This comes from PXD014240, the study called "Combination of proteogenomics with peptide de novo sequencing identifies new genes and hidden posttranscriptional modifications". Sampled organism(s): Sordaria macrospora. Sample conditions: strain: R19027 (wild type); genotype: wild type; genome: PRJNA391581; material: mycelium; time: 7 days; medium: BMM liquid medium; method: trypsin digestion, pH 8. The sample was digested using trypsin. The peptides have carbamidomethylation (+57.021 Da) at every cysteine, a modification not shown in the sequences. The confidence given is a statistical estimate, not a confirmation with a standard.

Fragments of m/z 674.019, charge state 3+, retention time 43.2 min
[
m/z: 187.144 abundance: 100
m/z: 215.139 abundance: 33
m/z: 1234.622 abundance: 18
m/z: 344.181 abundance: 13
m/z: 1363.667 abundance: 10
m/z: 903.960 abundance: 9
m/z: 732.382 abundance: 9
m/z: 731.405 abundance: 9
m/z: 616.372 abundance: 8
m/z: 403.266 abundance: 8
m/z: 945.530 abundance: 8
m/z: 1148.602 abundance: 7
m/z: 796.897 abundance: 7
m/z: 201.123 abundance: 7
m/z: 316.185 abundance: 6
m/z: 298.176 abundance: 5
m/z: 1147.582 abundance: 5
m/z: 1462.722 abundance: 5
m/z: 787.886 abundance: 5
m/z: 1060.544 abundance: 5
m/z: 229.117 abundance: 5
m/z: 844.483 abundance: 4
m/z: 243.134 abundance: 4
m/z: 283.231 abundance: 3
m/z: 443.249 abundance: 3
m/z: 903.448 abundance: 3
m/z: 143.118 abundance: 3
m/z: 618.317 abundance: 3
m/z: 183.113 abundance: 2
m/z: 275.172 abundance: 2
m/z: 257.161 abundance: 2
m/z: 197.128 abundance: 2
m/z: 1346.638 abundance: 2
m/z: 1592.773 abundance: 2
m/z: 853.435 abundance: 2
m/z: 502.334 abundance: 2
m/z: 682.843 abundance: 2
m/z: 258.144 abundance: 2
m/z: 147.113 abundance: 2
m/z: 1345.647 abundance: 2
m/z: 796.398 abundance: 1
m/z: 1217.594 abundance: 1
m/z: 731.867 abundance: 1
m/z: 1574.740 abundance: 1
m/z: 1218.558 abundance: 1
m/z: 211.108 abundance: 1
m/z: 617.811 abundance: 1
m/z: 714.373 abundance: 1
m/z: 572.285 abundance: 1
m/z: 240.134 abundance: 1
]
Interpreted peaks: y1 +K = 147.113, y2 +Q = 275.172, y3 +K = 403.266, y4 +V = 502.334, y5 +N = 616.372, y6 +D = 731.405, y7 +I = 844.483, y8 +T = 945.530, y9 +D = 1060.544, y10 +S = 1147.582, y11 +S = 1234.622, y11^2 = 617.811, y12 +E = 1363.667, y13 +V = 1462.722, y13^2 = 731.867, y14^2 +E = 796.398, y16^2 +TL = 903.448, b2 +TI = 215.139, b3 +T = 316.185, y2-H2O = 257.161, y2-NH3 = 258.144, y6-NH3 = 714.373, y11-NH3 = 1217.594, y12-H2O = 1345.647, y12-NH3 = 1346.638, y14-NH3 = 1574.740, y14-NH3^2 = 787.886, b2-H2O = 197.128, b3-H2O = 298.176, a2 = 187.144, internal EV-CO = 201.123, internal EV-H2O = 211.108, internal EV = 229.117, internal LE = 243.134, internal TLE = 344.181, internal TLEV = 443.249
Potential peptides:
* TITLEVESSDTIDNVKQK [99%]
Molecular formula: C85H146N22O34; Monoisotopic mass: 2019.0372 Da; Precursor neutral mass: 2019.035 Da; Order taken from the database: T1-I2